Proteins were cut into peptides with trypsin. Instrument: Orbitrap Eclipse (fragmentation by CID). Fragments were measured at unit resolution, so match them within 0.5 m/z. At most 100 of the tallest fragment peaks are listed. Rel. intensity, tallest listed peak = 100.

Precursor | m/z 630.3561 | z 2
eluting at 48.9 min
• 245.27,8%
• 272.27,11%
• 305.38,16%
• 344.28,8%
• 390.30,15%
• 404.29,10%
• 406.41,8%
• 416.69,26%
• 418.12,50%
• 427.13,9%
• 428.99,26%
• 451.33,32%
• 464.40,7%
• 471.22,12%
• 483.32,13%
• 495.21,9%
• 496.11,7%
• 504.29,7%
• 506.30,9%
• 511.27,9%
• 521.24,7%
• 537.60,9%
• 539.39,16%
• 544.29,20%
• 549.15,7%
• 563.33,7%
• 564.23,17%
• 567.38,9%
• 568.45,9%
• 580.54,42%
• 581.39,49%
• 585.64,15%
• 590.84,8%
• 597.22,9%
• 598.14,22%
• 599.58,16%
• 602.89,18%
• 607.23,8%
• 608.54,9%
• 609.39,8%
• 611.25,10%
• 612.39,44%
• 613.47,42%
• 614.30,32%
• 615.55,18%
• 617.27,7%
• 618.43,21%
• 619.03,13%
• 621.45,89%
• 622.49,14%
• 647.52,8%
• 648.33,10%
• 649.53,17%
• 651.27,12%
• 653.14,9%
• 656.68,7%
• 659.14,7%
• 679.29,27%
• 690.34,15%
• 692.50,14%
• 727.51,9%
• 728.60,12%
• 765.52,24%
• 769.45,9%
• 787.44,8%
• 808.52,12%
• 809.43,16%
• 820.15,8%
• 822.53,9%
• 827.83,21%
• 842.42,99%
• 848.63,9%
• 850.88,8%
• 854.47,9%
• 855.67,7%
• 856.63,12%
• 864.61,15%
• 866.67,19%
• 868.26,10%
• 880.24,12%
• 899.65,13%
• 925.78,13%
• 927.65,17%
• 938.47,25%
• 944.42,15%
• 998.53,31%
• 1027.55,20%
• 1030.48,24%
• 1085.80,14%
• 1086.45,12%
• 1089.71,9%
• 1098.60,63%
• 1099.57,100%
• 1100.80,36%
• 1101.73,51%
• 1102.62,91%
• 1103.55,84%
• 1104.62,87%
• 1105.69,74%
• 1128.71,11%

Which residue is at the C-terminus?
Residue: arginine (R).

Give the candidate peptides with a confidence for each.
{"(+304.21)-IYFQAASR": "very high, 99%"}

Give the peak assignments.
404.29  y4
679.29  y6
842.42  y7
581.39  b2
998.53  b6
563.33  b2-H2O
390.30  a1
621.45  parent-H2O^2+